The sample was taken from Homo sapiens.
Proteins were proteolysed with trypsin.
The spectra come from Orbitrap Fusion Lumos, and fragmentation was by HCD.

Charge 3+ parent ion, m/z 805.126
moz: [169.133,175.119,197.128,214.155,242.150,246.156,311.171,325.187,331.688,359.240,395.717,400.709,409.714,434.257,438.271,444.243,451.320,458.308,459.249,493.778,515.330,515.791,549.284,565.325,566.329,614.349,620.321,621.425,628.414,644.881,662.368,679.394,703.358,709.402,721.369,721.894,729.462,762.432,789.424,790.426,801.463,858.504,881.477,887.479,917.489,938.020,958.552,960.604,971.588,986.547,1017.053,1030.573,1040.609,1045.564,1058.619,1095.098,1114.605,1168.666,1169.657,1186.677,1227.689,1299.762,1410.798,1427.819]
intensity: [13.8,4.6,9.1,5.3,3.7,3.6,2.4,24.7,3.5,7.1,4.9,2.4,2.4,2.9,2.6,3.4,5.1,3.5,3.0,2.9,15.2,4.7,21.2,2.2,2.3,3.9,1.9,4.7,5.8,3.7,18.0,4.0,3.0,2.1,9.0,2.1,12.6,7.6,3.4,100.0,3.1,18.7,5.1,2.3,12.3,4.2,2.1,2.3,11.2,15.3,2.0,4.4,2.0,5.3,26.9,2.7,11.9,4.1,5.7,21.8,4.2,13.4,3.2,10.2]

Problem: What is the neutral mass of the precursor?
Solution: (m/z − 1.00728) × 3 = 2412.356 Da.

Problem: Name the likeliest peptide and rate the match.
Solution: [TMTpro]-EDLQPVQIQSLETLGVLAR
Confidence: 99%
Runners-up: none found

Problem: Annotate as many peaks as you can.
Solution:
169.133 internal PV-CO
175.119 y1
197.128 internal PV
214.155 internal LQ-CO
242.150 internal LQ
246.156 y2
325.187 internal QPV
359.240 y3
434.257 b1
438.271 internal LQPV
458.308 y4
515.330 y5
549.284 b2
566.329 internal PVQIQ
628.414 y6
662.368 b3
729.462 y7
762.432 a4
790.426 b4
858.504 y8
887.479 b5
958.552 a6
971.588 y9
986.547 b6
1040.609 y10-H2O
1058.619 y10
1114.605 b7
1168.666 y11-H2O
1169.657 y11-NH3
1186.677 y11
1227.689 b8
1299.762 y12
1410.798 y13-NH3
1427.819 y13

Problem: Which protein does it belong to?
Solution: Importin-4 (IPO4, Q8TEX9), residues 535 to 553.

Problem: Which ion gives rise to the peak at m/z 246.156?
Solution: What appears at m/z 246.156 is y2, namely the last 2 residues (AR), charge 1+.

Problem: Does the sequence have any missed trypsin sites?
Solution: No missed cleavages.

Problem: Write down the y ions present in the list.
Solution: y1, y2, y3, y4, y5, y6, y7, y8, y9, y10, y11, y12 and y13.